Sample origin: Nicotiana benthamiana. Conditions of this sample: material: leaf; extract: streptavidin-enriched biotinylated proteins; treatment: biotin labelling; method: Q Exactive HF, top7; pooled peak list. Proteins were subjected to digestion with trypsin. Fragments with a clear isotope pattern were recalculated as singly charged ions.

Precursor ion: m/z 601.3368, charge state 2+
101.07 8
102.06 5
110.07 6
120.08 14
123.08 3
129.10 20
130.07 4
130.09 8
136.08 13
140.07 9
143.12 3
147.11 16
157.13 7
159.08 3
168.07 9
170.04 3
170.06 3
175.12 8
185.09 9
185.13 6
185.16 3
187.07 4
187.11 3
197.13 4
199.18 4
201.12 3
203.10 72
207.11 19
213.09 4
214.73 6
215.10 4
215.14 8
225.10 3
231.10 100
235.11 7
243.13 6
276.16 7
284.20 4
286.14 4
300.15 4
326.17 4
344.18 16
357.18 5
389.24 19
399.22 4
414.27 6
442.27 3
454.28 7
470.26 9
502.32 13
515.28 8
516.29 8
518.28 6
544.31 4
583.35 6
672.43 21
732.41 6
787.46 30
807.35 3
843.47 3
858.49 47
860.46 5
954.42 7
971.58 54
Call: TELADGIILEK - 99%
Mass error: -0.9 ppm | Bond coverage: 8 of 10 | Measured neutral mass: 1200.659 Da
Peak labels: 102.06 [E immonium], 129.10 [y1-H2O], 130.09 [y1-NH3], 147.11 [y1], 157.13 [int LA-CO], 159.08 [int AD-CO], 185.13 [int LA], 187.07 [int AD], 203.10 [a2], 213.09 [b2-H2O], 215.14 [int EL-CO], 231.10 [b2], 243.13 [int EL], 276.16 [y2], 284.20 [int GII], 286.14 [int DGI], 300.15 [int LAD], 326.17 [b3-H2O], 344.18 [b3], 357.18 [int LADG], 389.24 [y3], 399.22 [int DGII], 502.32 [y4], 672.43 [y6], 787.46 [y7], 858.49 [y8], 971.58 [y9]